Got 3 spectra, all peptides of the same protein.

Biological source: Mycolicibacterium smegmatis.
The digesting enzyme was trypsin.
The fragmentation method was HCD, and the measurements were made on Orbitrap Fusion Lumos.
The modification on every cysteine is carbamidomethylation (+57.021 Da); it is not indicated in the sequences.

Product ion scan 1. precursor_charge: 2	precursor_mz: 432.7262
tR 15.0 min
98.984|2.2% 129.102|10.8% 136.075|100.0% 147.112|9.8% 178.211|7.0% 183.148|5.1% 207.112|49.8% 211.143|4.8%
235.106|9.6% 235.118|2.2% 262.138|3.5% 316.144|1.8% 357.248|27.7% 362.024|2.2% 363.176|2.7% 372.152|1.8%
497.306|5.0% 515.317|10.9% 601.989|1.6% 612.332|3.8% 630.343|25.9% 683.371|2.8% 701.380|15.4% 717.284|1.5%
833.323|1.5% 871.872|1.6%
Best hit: YADGTPIK (prob. 99%)
What each peak is: 147.112 -> y1+, 357.248 -> y3+, 515.317 -> y5+, 630.343 -> y6+, 701.380 -> y7+, 235.106 -> b2+, 129.102 -> y1-H2O+, 497.306 -> y5-H2O+, 612.332 -> y6-H2O+, 683.371 -> y7-H2O+, 207.112 -> a2+, 183.148 -> internal PI-CO, 211.143 -> internal PI, 136.075 -> immonium Y

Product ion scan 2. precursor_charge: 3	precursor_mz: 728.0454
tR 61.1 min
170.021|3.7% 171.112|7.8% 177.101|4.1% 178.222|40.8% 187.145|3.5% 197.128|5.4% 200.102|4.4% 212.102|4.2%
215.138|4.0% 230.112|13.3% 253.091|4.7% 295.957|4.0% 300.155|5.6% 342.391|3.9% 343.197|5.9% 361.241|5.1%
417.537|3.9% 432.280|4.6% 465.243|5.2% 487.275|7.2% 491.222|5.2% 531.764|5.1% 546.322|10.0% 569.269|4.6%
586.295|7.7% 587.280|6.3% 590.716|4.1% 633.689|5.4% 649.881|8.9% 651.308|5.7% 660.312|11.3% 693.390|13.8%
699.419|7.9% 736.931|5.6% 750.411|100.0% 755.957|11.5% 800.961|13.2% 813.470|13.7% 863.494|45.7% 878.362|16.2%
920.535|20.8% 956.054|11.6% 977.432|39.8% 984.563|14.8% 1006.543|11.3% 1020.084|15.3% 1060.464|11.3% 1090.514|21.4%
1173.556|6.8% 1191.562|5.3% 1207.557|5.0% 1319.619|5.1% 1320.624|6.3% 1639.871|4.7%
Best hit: IGEYYHDVLTQLGFNATLK (prob. 99%)
What each peak is: 361.241 -> y3+, 432.280 -> y4+, 546.322 -> y5+, 693.390 -> y6+, 750.411 -> y7+, 863.494 -> y8+, 171.112 -> b2+, 300.155 -> b3+, 878.362 -> b7+, 977.432 -> b8+, 1090.514 -> b9+, 1191.562 -> b10+, 1319.619 -> b11+, 660.312 -> b11++, 487.275 -> y9-H2O++, 1173.556 -> b10-H2O+, 587.280 -> b10-H2O++, 651.308 -> b11-H2O++, 187.145 -> internal LT-CO, 197.128 -> internal LT-H2O, 212.102 -> internal TQ-H2O, 215.138 -> internal LT, 230.112 -> internal TQ, 253.091 -> internal HD, 343.197 -> internal LTQ, 465.243 -> internal HDVL, 1320.624 -> b11+ M+1

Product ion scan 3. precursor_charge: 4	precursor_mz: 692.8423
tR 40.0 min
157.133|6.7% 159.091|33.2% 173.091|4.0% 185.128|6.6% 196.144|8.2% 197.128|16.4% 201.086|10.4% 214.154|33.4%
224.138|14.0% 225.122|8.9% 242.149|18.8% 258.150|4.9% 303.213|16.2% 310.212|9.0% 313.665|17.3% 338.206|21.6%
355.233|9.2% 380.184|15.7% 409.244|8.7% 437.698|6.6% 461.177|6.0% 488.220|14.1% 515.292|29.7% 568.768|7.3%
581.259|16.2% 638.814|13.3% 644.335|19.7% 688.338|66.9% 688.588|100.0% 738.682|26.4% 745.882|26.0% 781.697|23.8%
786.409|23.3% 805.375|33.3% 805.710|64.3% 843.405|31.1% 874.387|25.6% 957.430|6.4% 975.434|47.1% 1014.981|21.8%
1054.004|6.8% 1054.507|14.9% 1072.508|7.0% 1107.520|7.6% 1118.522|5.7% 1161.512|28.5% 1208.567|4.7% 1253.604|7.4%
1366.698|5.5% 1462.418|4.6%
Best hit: QLIAEANPADRDITVWTDDEPDRK (prob. 99%)
What each peak is: 303.213 -> y2+, 515.292 -> y4+, 258.150 -> y4++, 644.335 -> y5+, 380.184 -> y6++, 874.387 -> y7+, 437.698 -> y7++, 975.434 -> y8+, 488.220 -> y8++, 1161.512 -> y9+, 581.259 -> y9++, 1014.981 -> y17++, 1107.520 -> y19++, 738.682 -> y19+++, 781.697 -> y20+++, 805.375 -> y21+++, 242.149 -> b2+, 355.233 -> b3+, 313.665 -> y5-H2O++, 957.430 -> y8-H2O+, 224.138 -> b2-H2O+, 225.122 -> b2-NH3+, 338.206 -> b3-NH3+, 409.244 -> b4-NH3+, 638.814 -> b12-H2O++, 745.882 -> b14-H2O++, 1054.004 -> b19-H2O++, 1118.522 -> b20-H2O++, 214.154 -> a2+, 688.338 -> precursor-H2O++++, 688.588 -> precursor-NH3++++, 157.133 -> internal IA-CO, 173.091 -> internal AE-CO, 185.128 -> internal IA, 201.086 -> internal AE, 159.091 -> immonium W, 805.710 -> y21+++ M+1, 1054.507 -> b19-H2O++ M+1

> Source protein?
Extracellular solute-binding protein, family protein 5, putative (MSMEG_0643, A0QQ65).

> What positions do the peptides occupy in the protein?
YADGTPIK (117-124), QLIAEANPADRDITVWTDDEPDRK (376-399), IGEYYHDVLTQLGFNATLK (401-419).

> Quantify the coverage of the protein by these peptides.
The covered part amounts to 51 of 551 residues (9%).